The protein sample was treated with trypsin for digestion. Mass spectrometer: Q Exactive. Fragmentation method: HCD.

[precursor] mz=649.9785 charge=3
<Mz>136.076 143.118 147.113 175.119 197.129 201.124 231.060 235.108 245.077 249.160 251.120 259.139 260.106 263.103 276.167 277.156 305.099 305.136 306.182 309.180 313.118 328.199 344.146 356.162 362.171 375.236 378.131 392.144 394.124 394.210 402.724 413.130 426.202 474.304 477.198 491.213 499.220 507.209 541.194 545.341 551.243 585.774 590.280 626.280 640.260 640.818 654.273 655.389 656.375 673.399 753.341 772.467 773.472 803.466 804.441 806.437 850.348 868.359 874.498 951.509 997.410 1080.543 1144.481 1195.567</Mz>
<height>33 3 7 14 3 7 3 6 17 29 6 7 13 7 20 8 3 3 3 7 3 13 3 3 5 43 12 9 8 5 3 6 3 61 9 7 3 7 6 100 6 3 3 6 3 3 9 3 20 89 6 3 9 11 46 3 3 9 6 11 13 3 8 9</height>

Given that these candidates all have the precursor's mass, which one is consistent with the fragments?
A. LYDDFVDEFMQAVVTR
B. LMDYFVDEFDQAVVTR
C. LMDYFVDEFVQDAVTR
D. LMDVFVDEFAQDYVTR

(A)
A count of matched b and y ions gives 17 for A, 7 for B, 4 for C and 3 for D.

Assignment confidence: 99%
Ion assignments: 545.341 is y5, 673.399 is y6, 474.304 is y4, 804.441 is y7, 375.236 is y3, 136.076 is imm(Y), 249.160 is a2, 656.375 is y6-NH3, 276.167 is y2, 245.077 is internal-DE, 175.119 is y1, 328.199 is y6-H2O²⁺, 260.106 is internal-MQ, 997.410 is b8, 378.131 is internal-DDF, 951.509 is y8, 392.144 is internal-DEF, 1195.567 is y10, 654.273 is b5, 477.198 is internal-DDFV, 1144.481 is b9, 277.156 is b2, 394.124 is internal-YDD, 507.209 is b4, 201.124 is internal-VT, 491.213 is internal-FVDE, 263.103 is internal-DF, 259.139 is b2-H2O, 753.341 is b6, 541.194 is internal-YDDF, 235.108 is internal-DF-CO, 626.280 is a5, 362.171 is internal-DFV, 394.210 is y7-NH3²⁺, 231.060 is internal-DD, 1080.543 is y9, 655.389 is y6-H2O, 402.724 is y7²⁺, 344.146 is internal-VDE